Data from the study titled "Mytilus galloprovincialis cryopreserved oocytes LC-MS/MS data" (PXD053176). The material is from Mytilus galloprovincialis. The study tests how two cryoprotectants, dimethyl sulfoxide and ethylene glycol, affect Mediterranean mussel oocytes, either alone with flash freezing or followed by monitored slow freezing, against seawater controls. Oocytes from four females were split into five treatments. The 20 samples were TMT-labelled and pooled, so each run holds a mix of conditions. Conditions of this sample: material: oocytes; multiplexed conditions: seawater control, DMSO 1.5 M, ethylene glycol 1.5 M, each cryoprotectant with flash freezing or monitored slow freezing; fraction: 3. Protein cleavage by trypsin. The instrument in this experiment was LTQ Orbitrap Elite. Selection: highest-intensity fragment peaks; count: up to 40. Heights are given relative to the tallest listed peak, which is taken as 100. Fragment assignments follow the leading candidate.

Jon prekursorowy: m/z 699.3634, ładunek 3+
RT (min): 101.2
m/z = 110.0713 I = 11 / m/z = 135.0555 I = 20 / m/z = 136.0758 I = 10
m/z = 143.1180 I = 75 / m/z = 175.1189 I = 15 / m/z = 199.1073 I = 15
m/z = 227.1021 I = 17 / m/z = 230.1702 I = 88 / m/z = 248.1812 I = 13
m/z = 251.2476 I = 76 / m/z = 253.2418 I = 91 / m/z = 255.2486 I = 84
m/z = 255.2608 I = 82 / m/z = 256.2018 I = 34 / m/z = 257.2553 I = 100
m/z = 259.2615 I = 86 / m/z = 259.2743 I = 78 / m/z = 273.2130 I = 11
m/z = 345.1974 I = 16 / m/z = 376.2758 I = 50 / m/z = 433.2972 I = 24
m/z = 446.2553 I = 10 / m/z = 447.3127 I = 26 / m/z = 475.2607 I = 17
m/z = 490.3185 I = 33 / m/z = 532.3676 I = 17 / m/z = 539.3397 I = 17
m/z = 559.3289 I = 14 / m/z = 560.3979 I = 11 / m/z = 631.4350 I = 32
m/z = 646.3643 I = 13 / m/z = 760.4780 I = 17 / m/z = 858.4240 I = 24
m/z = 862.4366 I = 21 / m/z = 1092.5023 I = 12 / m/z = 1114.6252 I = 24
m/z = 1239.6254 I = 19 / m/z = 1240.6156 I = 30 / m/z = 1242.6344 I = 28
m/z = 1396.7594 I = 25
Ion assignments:
ion	m/z
y1+ +K[TMT6plex]	376.2758
y2+ +G	433.2972
y3+ +G	490.3185
b3+ +[TMT6plex]-SIE	559.3289
b4+ +S	646.3643
b6+ +SE	862.4366
tag ion	230.1702
Putative peptide: [TMT6plex]-SIESSENDSVESIGGK[TMT6plex]
Confidence: high, 90%
PTMs: a TMT 6/10/11-plex tag on the N-terminus and a TMT 6/10/11-plex tag on K16
Elemental formula: C81[13C]8H148N20[15N]2O35
Precursor error: -0.1 ppm
Explained intensity: 17%
Cleavages seen: 6 of 15
Neutral mass: 2095.068 Da
Order not shown by the fragments: S1-E3, S5-E6, N7-I13